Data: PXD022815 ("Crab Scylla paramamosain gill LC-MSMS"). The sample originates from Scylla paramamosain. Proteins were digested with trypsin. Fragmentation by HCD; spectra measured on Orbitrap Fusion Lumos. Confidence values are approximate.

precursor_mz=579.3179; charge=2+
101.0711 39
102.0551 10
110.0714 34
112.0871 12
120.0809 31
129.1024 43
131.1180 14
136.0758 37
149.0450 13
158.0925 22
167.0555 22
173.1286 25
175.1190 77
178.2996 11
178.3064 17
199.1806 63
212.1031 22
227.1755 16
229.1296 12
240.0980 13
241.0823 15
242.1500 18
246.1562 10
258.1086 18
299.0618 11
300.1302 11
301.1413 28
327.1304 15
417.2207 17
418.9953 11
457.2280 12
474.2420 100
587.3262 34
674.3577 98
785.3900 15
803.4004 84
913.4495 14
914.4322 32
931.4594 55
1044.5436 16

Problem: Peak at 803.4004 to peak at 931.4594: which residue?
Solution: The gap comes to 128.0590. The residue that fits is glutamine (Q), residue mass 128.0586.

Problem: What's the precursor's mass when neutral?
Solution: (m/z − 1.00728) × 2 = 1156.621 Da.

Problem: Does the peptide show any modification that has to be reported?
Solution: No modification to report.

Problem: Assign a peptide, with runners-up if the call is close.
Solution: ILQESLGGNAR
Match confidence: 0.99
Other possibilities: none close

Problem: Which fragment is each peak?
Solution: 175.12 = y1; 246.16 = y2; 417.22 = y4; 474.24 = y5; 587.33 = y6; 674.36 = y7; 803.40 = y8; 931.46 = y9; 1044.54 = y10; 227.18 = b2; 158.09 = y1-17; 229.13 = y2-17; 785.39 = y8-18; 913.45 = y9-18; 914.43 = y9-17; 457.23 = y9-18^2+; 199.18 = a2; 240.10 = internal QE-18; 242.15 = internal LQ; 258.11 = internal QE; 300.13 = internal GGNA; 101.07 = imm. Q; 102.06 = imm. E; 112.09 = imm. R-17